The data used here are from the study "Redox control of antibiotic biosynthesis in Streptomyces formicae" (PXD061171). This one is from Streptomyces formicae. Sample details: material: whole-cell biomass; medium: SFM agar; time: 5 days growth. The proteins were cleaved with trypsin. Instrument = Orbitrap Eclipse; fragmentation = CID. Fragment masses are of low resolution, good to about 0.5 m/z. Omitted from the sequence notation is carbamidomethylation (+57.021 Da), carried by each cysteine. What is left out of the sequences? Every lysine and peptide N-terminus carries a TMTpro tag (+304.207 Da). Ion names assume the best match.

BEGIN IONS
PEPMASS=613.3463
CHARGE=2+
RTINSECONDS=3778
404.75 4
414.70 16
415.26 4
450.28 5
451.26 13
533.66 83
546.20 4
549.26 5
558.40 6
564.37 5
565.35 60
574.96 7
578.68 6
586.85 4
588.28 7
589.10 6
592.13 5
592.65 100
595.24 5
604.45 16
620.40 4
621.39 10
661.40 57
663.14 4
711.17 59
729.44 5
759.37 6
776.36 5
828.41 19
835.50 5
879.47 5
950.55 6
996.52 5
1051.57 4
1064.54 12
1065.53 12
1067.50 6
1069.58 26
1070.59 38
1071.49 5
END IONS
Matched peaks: y5 (565.35), b3 +GAL (546.20), b4 +D (661.40), b6 +FA (879.47), b7 +A (950.55), b8 +T (1051.57), y7-NH3 (776.36), b2-H2O (415.26), parent-H2O++ (604.45)
Peptide call: GALDFAATR
Chance of being right: 99%
Modified residues: only the fixed ones | Formula: C48[13C]7H89N13[15N]2O16 | Monoisotopic mass: 1224.6787 Da | Error: -0.6 ppm | Share of listed intensity explained: 25% | Backbone bonds with an ion: 5 of 8 | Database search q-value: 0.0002 | Protein: Putative esterase (KY5_5204c, A0A291QF42) | Location: 115-123